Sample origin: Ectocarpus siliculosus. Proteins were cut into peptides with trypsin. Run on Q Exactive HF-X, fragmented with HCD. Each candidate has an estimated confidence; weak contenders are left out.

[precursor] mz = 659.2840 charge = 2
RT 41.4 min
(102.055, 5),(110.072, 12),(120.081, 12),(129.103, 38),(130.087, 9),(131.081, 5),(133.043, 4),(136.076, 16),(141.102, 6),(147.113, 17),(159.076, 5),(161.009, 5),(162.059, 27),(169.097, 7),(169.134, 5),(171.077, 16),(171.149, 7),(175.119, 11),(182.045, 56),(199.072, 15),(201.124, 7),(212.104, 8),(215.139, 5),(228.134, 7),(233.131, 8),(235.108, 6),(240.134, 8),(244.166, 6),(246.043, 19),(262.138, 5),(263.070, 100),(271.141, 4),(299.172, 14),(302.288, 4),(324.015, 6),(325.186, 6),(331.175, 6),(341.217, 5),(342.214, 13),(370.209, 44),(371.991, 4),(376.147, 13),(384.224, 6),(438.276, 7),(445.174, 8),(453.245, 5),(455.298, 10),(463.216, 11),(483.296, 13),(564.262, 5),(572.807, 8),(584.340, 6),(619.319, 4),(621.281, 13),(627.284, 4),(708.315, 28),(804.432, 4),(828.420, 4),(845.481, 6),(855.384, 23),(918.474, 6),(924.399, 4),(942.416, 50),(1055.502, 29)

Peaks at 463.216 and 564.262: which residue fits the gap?
The residue matching the gap of 101.046 is threonine (T), residue mass 101.048.

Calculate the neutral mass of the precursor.
1316.553 Da, the result of (m/z minus 1.00728) times 2.

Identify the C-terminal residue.
The residue is lysine (K).

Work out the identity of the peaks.
imm F at 120.081, y1-H2O at 129.103, y1-NH3 at 130.087, y1 at 147.113, b2-CH4SO at 199.072, y2 at 262.138, b2 at 263.070, b4-H2O at 445.174, y4 at 463.216, y5 at 564.262, y6 at 621.281, precursor-CH4SO(2+) at 627.284, y7 at 708.315, y8 at 855.384, y9-H2O at 924.399, y9 at 942.416, y10 at 1055.502

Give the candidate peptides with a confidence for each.
DM[+15.9949]LSFSGTSNDK [secure, 99%]

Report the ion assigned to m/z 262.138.
m/z 262.138 corresponds to y2, i.e. the last 2 residues (DK), charge 1+.

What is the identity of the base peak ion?
At m/z 263.070 the ion is b2, which denotes the first 2 residues (DM), charge 1+.